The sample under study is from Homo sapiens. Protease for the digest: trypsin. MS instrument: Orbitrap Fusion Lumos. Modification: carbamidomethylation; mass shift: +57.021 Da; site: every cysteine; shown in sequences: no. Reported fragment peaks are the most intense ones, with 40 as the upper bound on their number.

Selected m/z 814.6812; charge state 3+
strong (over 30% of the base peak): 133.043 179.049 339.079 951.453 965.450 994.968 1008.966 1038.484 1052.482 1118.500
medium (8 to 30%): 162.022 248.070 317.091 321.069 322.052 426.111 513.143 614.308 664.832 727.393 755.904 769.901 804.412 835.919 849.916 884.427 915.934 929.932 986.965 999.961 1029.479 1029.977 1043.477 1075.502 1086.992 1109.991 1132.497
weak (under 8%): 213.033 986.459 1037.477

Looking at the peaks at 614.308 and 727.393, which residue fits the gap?
The observed gap, 113.085, agrees with the residue mass of leucine or isoleucine (L/I), 113.084.

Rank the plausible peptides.
RPTCVISTCPRPLCCASSCC
Match confidence: confident

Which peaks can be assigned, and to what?
179.049 (y1); 339.079 (y2); 1008.966 (b17^2); 1052.482 (b18^2); 133.043 (imm. C(cam)); 965.450 (b16^2); 248.070 (internal SC); 1043.477 (b18-18^2); 929.932 (b15^2); 321.069 (y2-18); 849.916 (b14^2); 426.111 (y3); 664.832 (b11^2); 1132.497 (b19^2); 769.901 (b13^2); 999.961 (b17-18^2); 614.308 (b5); 1075.502 (b9); 727.393 (b6); 513.143 (y4)

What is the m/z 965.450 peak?
Identity of m/z 965.450: b16^2 - the first 16 residues (RPTCVISTCPRPLCCA), charge 2+.

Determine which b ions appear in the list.
b5, b6, b9, b11, b13, b14, b15, b16, b17, b18 and b19.